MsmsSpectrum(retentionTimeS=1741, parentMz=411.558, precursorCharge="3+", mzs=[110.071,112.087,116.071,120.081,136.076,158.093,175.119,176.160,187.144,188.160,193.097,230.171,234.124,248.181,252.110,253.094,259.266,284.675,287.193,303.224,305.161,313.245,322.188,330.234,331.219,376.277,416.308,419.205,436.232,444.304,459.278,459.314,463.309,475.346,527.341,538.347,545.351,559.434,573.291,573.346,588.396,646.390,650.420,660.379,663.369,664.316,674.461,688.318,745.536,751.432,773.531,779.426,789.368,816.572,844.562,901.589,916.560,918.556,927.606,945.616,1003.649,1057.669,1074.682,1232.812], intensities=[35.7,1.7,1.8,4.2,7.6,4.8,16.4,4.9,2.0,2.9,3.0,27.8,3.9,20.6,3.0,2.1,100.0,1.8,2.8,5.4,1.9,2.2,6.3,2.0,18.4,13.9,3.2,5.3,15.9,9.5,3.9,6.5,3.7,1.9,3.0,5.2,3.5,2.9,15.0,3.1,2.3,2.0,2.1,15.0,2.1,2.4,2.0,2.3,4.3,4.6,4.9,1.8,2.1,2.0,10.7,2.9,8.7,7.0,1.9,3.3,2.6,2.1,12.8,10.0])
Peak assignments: 110.071: H immonium, 112.087: R-NH3 immonium, 120.081: F immonium, 158.093: y1-NH3+, 175.119: y1+, 230.171: whole tag, 303.224: a1+, 305.161: y2-NH3+, 322.188: y2+, 331.219: b1+, 416.308: a2+, 419.205: y3-NH3+, 436.232: y3+, 444.304: b2+, 527.341: b3-H2O+, 545.351: b3+, 573.291: y4+, 660.379: b4+, 688.318: y5+, 779.426: b5-H2O+, 789.368: y6+
Peptide: [TMT6plex]-TLTDHNFR
Probability correct: 99%
Close rivals: none
Modifications: a TMT 6/10/11-plex tag on the N-terminus | Formula: C51[13C]4H86N15[15N]O16 | Calculated monoisotopic mass: 1231.6512 Da | Cleavages seen: 7 of 7 | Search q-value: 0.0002 | Protein match: Cyclic di-AMP receptor A (darA, P37538) | Position in protein: 19-26 | Residues whose order the peaks leave open: none

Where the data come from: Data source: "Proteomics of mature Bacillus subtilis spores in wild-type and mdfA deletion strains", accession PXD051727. Organism of origin: Bacillus subtilis PY79. The sample: strain: PY79; material: mature spores; extract: high pH reversed-phase peptide fraction; fraction: 7. The protein sample was treated with trypsin for digestion. MS used: Orbitrap Fusion.